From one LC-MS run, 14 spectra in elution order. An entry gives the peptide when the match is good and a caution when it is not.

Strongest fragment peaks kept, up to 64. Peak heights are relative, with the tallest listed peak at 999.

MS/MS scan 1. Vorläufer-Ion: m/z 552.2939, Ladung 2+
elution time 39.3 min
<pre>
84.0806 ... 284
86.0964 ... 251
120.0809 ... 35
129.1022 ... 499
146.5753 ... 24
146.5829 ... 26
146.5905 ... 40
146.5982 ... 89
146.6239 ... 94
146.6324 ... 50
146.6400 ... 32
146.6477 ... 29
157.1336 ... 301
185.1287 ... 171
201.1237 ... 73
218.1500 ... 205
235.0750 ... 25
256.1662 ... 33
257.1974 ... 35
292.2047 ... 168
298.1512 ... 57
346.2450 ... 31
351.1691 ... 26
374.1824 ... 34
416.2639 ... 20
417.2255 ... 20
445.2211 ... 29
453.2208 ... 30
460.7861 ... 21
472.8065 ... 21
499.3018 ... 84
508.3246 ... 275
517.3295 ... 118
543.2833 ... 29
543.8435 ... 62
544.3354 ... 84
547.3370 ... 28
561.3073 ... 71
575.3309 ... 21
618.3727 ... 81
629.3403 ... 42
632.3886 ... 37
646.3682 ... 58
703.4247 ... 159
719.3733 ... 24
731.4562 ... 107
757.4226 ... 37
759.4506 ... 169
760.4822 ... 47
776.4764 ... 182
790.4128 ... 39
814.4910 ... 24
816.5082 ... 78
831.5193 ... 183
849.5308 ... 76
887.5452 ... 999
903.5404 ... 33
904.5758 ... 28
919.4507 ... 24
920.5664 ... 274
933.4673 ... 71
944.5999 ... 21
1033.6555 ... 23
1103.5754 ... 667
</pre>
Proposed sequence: ALEASAPLGKM[+15.9949]
Probability correct: 90%
Interpreted peaks:
mz,ion
1103.5754,prec
157.1336,a2
84.0806,immonium K-NH3
86.0964,immonium L/I
185.1287,b2
561.3073,y5
790.4128,y8
543.2833,b6
351.1691,y3
719.3733,y7
919.4507,y9
Probably co-isolated: ALASRFLKKA (2+, m/z 552.85): y2 218.1500, b3 256.1662, y3 346.2450, b5 499.3018, b6 646.3682, b7 759.4506, y7 849.5308, b8 887.5452, y8 920.5664, y9 1033.6555

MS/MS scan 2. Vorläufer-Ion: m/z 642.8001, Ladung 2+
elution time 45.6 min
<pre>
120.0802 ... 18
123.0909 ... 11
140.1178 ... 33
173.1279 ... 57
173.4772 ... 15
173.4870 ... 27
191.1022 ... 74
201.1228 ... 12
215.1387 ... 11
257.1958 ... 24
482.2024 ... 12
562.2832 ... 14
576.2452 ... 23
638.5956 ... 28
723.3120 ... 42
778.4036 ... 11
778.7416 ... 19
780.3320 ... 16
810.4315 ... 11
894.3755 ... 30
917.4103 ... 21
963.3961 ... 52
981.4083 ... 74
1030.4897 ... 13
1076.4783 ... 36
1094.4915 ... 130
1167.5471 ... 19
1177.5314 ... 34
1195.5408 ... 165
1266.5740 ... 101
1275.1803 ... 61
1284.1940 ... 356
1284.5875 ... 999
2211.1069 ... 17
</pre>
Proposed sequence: KM[+15.9949]NDAFGGGSLTA
Probability correct: 99%
Interpreted peaks:
mz,ion
1284.5875,prec
1195.5408,b12
1094.4915,b11
191.1022,y2
981.4083,b10
963.3961,b10-H2O
723.3120,b6
1076.4783,b11-H2O
1177.5314,b12-H2O
894.3755,b9
576.2452,b5
917.4103,b10-CH4SO
1167.5471,a12
120.0802,immonium F
780.3320,b7
562.2832,y7
1030.4897,b11-CH4SO
482.2024,b10-H2O++

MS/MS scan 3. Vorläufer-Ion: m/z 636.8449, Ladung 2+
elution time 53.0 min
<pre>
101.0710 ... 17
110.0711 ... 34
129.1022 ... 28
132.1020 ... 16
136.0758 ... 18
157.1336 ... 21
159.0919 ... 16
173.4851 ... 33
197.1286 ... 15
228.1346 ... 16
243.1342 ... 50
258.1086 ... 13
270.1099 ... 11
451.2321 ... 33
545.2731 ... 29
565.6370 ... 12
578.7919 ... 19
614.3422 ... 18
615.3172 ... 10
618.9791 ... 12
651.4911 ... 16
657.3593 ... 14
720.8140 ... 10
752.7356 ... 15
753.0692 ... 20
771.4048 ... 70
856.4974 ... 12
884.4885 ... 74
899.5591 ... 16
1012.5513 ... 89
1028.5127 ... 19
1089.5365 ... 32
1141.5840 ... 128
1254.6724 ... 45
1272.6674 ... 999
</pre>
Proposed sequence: KLAASGEGGLQEL
Probability correct: 90%
Interpreted peaks:
mz,ion
1141.5840,b12
1012.5513,b11
884.4885,b10
771.4048,b9
243.1342,y2-H2O
101.0710,immonium Q
132.1020,y1
228.1346,int. GGL
657.3593,b7
856.4974,a10

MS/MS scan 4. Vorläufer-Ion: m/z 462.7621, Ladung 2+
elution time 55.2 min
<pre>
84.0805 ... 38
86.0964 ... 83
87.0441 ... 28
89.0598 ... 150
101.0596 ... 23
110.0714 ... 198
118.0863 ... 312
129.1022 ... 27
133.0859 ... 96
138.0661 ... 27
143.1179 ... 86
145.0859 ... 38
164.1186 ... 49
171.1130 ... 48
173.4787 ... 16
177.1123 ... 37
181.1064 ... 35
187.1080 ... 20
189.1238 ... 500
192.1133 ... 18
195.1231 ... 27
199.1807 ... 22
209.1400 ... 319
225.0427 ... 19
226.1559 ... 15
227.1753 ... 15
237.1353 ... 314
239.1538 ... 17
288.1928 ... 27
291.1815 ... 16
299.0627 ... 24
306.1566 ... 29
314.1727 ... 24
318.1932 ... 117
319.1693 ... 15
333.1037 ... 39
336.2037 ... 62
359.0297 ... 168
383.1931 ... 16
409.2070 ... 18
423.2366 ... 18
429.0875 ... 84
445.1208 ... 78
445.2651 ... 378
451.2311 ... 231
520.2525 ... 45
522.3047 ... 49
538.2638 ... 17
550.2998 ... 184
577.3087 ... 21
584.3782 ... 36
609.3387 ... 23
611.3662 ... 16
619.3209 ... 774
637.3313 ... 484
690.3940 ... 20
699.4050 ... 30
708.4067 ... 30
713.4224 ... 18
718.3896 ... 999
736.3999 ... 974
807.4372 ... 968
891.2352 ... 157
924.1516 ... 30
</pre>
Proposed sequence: HVVDVSVAV
Probability correct: 99%
Interpreted peaks:
mz,ion
718.3896,b7-H2O
736.3999,b7
807.4372,b8
619.3209,b6-H2O
189.1238,y2
637.3313,b6
209.1400,a2
237.1353,b2
118.0863,y1
451.2311,b4
110.0714,immonium H
550.2998,b5
318.1932,b3-H2O
336.2037,b3
522.3047,a5
171.1130,y2-H2O
708.4067,a7
288.1928,y3
314.1727,int. VVD
609.3387,a6
187.1080,int. VS
423.2366,a4
319.1693,b6++

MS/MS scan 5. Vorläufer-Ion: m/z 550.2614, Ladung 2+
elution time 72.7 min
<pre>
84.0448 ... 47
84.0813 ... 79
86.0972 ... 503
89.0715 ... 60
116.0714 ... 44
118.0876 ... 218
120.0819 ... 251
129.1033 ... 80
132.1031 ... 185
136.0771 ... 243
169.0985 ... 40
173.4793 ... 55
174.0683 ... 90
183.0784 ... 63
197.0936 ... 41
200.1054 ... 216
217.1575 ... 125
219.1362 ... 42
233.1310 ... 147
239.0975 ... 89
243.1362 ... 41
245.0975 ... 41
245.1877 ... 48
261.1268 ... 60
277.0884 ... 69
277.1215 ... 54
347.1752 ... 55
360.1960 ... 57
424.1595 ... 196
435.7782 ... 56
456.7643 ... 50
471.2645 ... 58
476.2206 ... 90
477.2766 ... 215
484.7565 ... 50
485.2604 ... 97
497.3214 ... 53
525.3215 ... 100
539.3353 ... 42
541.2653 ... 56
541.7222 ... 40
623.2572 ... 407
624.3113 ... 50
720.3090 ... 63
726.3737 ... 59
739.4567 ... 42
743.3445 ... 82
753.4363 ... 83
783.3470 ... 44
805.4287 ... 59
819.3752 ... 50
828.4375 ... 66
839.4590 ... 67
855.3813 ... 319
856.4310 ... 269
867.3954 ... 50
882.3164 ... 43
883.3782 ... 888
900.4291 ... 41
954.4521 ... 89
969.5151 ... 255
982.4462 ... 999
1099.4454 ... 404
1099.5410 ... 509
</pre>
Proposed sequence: AQFEM[+15.9949]PYVV
Probability correct: 99%
Interpreted peaks:
mz,ion
982.4462,b8
883.3782,b7
623.2572,b5
855.3813,a7
120.0819,immonium F
136.0771,immonium Y
118.0876,y1
200.1054,b2
477.2766,y4
424.1595,int. FEM[+15.9949]
233.1310,int. PY-CO
217.1575,y2
476.2206,b4
954.4521,a8
277.0884,int. EM[+15.9949]
183.0784,b2-NH3
720.3090,b6
261.1268,int. PY
360.1960,int. PYV
541.2653,prec-H2O++
347.1752,b3
277.1215,int. FE
624.3113,y5
819.3752,b7-CH4SO
84.0448,immonium E-H2O
245.0975,int. M[+15.9949]P
900.4291,y7

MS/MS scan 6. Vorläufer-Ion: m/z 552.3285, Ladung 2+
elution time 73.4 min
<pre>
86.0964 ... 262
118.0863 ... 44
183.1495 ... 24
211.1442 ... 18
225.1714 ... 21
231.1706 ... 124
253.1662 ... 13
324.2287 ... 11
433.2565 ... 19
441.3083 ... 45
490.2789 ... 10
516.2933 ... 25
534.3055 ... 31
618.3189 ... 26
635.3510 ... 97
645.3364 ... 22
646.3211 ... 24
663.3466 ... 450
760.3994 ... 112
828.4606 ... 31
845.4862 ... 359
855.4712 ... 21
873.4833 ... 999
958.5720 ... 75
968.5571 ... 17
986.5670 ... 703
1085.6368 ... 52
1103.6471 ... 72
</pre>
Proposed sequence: RLYTEPLLV
Probability correct: 99%
Interpreted peaks:
mz,ion
873.4833,b7
986.5670,b8
663.3466,b5
845.4862,a7
86.0964,immonium L/I
231.1706,y2
760.3994,b6
635.3510,a5
958.5720,a8
1103.6471,prec
441.3083,y4
118.0863,y1
534.3055,b4
516.2933,b4-H2O
646.3211,b5-NH3
183.1495,int. PL-CO
645.3364,b5-H2O
855.4712,b7-H2O
433.2565,b3
211.1442,int. PL
968.5571,b8-H2O
253.1662,b2-NH3
324.2287,int. PLL

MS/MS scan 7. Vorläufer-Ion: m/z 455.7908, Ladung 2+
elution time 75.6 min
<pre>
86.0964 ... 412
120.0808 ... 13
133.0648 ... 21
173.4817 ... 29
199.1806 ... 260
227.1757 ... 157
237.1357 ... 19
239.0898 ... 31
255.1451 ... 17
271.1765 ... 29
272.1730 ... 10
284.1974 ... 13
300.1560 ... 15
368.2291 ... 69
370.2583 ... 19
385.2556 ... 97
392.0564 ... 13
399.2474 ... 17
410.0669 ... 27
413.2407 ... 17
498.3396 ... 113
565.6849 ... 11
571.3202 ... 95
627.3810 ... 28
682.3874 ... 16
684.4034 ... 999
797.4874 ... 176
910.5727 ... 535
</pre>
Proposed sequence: LLGELPRL
Probability correct: 99%
Interpreted peaks:
mz,ion
684.4034,y6
910.5727,prec
86.0964,immonium L/I
199.1806,a2
797.4874,y7
227.1757,b2
498.3396,y4
385.2556,y3
368.2291,y3-NH3
271.1765,y2-NH3
627.3810,y5
399.2474,y7++
413.2407,b4
300.1560,int. LGE
284.1974,b3

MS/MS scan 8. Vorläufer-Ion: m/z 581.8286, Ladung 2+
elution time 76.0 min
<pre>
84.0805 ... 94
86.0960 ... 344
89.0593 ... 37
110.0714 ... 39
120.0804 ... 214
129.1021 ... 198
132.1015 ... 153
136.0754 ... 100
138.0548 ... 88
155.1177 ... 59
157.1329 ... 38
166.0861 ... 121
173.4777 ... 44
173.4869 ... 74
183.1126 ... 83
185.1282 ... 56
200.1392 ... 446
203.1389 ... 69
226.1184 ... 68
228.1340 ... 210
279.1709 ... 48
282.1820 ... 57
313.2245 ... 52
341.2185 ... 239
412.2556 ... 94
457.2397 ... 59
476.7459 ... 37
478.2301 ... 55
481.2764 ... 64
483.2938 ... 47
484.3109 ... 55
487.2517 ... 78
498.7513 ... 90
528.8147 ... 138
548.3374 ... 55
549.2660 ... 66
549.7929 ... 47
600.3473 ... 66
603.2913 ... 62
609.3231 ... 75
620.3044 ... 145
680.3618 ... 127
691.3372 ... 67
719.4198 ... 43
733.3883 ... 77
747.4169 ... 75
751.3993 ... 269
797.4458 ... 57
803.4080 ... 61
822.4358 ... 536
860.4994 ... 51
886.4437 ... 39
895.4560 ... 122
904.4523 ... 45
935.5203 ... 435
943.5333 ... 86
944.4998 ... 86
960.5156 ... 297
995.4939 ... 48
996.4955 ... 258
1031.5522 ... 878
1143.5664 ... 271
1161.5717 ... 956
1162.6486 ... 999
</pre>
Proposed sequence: NLLAAADKYAL
Probability correct: 99%
Interpreted peaks:
mz,ion
1162.6486,prec
1031.5522,b10
822.4358,y8
200.1392,a2
935.5203,y9
86.0960,immonium L/I
960.5156,b9
751.3993,y7
341.2185,b3
228.1340,b2
132.1015,y1
680.3618,y6
136.0754,immonium Y
412.2556,b4
84.0805,immonium K-NH3
733.3883,y7-H2O
609.3231,y5
203.1389,y2
797.4458,b8
185.1282,y2-H2O
478.2301,int. ADKY
313.2245,a3
483.2938,b5

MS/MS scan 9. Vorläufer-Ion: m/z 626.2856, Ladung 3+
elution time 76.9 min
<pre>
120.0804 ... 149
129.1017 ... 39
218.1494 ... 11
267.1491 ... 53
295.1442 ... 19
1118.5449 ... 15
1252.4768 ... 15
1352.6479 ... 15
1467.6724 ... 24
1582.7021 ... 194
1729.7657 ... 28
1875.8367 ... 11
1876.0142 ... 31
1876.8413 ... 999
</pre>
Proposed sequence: FFDDSFSEAHSEFLKA
Probability correct: 90%
Interpreted peaks:
mz,ion
1876.8413,prec
1582.7021,y14
120.0804,immonium F
267.1491,a2
1729.7657,y15
1467.6724,y13
295.1442,b2
1252.4768,b11-H2O
1118.5449,y10
1352.6479,y12
218.1494,y2

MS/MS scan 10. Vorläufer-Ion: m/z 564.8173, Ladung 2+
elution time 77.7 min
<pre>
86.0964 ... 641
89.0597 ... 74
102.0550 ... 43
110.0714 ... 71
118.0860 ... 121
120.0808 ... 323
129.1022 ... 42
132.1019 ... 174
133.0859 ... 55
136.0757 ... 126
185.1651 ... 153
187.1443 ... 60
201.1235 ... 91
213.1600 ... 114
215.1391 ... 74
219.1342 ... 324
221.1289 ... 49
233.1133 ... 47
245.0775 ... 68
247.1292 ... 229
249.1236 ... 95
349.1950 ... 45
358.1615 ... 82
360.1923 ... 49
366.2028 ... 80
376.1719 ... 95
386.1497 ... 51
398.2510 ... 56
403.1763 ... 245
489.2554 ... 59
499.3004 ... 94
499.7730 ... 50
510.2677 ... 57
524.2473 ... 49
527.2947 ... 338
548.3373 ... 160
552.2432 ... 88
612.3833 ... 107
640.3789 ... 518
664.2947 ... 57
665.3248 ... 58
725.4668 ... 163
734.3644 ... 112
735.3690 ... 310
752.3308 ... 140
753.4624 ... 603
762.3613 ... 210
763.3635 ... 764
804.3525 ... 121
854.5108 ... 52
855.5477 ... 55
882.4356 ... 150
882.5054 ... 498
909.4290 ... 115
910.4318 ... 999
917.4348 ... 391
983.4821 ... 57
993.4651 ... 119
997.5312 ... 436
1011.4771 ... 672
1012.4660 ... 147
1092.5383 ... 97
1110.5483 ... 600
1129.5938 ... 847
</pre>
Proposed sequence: RIQEIIEDL
Probability correct: 99%
Interpreted peaks:
mz,ion
86.0964,immonium L/I
753.4624,b6
640.3789,b5
882.5054,b7
997.5312,b8
527.2947,b4
247.1292,y2
132.1019,y1
725.4668,a6
612.3833,a5
376.1719,y3
499.3004,a4
358.1615,y3-H2O
489.2554,y4
510.2677,b4-NH3
398.2510,b3
854.5108,a7
102.0550,immonium E
Probably co-isolated: RMDYPVFTV (2+, m/z 564.28): y1 118.0860, y2 219.1342, y3 366.2028, b3 403.1763, b6 762.3613, b7 909.4290

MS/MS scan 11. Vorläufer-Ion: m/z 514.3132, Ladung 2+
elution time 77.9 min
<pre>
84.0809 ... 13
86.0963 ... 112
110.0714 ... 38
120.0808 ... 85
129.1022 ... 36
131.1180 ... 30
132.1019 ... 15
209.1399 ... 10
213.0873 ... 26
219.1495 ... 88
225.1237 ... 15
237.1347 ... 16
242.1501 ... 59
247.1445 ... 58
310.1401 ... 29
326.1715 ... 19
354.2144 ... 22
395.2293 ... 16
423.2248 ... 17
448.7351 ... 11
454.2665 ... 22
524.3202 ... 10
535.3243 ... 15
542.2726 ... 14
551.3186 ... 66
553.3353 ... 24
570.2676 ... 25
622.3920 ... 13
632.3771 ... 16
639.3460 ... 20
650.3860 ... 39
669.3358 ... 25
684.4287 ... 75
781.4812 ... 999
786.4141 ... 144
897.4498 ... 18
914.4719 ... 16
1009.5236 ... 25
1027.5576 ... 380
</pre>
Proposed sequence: FVPPDLKVL
Probability correct: 85%
Interpreted peaks:
mz,ion
781.4812,y7
86.0963,immonium L/I
219.1495,a2
120.0808,immonium F
684.4287,y6
551.3186,int. PPDLK
247.1445,b2
650.3860,int. PPDLKV
310.1401,int. PPD
213.0873,int. PD
553.3353,int. PDLKV
454.2665,int. PDLK
326.1715,int. PDL
423.2248,int. PPDL
132.1019,y1
84.0809,immonium K-NH3
Probably co-isolated: LQFDGIHVV (2+, m/z 514.28): b2 242.1501, y3 354.2144, y5 524.3202, y6 639.3460, y7 786.4141, y8 914.4719

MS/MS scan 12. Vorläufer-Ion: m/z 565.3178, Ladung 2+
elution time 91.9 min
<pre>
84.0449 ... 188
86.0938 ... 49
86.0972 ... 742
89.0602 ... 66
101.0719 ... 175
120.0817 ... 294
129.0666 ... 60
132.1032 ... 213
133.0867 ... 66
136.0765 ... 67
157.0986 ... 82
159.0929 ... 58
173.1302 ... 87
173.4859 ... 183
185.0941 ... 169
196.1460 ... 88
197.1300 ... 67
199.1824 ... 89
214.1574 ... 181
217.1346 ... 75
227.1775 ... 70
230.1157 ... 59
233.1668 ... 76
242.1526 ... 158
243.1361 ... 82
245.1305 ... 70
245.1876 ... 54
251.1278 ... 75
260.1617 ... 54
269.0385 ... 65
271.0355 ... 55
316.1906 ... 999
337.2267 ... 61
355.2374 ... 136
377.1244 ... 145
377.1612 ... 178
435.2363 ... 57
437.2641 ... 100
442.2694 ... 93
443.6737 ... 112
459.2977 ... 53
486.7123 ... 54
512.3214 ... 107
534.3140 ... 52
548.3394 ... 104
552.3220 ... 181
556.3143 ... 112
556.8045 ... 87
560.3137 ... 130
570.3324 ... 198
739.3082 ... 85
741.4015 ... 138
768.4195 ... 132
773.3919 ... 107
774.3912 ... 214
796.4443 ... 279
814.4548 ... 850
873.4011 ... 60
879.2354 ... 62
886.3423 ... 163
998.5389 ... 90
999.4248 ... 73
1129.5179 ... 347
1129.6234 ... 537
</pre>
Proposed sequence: QIISQPFPSL
Probability correct: 99%
Interpreted peaks:
mz,ion
316.1906,y3
814.4548,b7
86.0972,immonium L/I
120.0817,immonium F
796.4443,b7-H2O
132.1032,y1
570.3324,b5
84.0449,immonium Q-NH3
214.1574,a2
552.3220,b5-H2O
101.0719,a1
185.0941,int. PS
242.1526,b2
355.2374,b3
560.3137,y5
556.3143,prec-H2O++
442.2694,b4
998.5389,b9
199.1824,int. II-CO
556.8045,prec-NH3++
157.0986,int. PS-CO
217.1346,int. PF-CO
227.1775,int. II
245.1305,int. PF
337.2267,b3-H2O

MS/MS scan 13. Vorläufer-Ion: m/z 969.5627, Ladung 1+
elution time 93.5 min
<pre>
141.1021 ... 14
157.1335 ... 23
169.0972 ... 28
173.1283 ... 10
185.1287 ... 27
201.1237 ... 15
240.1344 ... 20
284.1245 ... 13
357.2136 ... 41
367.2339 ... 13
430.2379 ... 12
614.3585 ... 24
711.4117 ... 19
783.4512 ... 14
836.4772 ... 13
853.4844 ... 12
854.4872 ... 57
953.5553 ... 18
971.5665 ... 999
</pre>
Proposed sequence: ALLSVELQP
Probability correct: 80%
Other possibilities: ALLSLDPAAV, 5%
The evidence is split between these peptides.
Interpreted peaks for the first candidate:
mz,ion
854.4872,b8
357.2136,y3
185.1287,b2
157.1335,a2
367.2339,b4-H2O
836.4772,b8-H2O

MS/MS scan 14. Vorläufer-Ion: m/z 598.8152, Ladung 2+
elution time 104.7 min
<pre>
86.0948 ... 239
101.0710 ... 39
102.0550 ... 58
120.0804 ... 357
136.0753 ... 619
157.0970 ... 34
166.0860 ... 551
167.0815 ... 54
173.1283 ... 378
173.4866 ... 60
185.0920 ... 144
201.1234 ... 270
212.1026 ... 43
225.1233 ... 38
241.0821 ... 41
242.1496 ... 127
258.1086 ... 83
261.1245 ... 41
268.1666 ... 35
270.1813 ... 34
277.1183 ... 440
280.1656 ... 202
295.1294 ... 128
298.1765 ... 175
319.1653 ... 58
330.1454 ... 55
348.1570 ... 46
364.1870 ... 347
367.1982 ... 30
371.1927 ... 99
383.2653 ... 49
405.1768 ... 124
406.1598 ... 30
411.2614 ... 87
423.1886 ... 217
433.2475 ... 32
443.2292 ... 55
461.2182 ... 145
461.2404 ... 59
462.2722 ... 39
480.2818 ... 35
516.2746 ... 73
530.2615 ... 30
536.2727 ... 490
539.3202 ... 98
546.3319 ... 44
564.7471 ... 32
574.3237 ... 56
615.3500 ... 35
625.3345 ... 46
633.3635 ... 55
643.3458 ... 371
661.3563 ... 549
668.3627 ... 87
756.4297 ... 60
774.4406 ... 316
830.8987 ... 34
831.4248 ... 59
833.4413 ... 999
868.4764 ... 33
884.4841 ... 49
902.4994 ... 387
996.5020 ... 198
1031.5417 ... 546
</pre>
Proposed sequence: SLYPSIIQEF
Probability correct: 99%
Interpreted peaks:
mz,ion
833.4413,y7
136.0753,immonium Y
166.0860,y1
661.3563,b6
1031.5417,b9
536.2727,y4
277.1183,y2-H2O
902.4994,b8
173.1283,a2
643.3458,b6-H2O
120.0804,immonium F
364.1870,b3
774.4406,b7
201.1234,b2
86.0948,immonium L/I
423.1886,y3
280.1656,int. PSI-H2O
996.5020,y8
298.1765,int. PSI
185.0920,int. PS
295.1294,y2
242.1496,int. IQ
405.1768,y3-H2O
371.1927,int. IQE
539.3202,int. PSIIQ
411.2614,int. PSII
668.3627,int. PSIIQE
258.1086,int. QE
756.4297,b7-H2O
461.2404,b4
102.0550,immonium E
633.3635,a6
443.2292,b4-H2O
330.1454,int. YPS-H2O
167.0815,int. PS-H2O
884.4841,b8-H2O
348.1570,int. YPS
261.1245,int. YP
101.0710,immonium Q
157.0970,int. PS-CO
433.2475,a4
406.1598,y3-NH3
530.2615,b5-H2O

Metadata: Sample: Homo sapiens. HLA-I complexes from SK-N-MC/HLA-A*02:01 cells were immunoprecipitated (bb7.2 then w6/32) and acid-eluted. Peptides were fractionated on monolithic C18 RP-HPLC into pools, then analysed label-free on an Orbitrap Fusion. Conditions of this sample: run type: fraction series; strain: SK-N-MC expressing HLA-A*02:01; material: cells; health: Ewing sarcoma; treatment: untreated; extract: HLA class I peptides (bb7.2 immunoprecipitation); fraction: 8. These are peptides measured without any protease digest. The spectra were recorded on Orbitrap Fusion.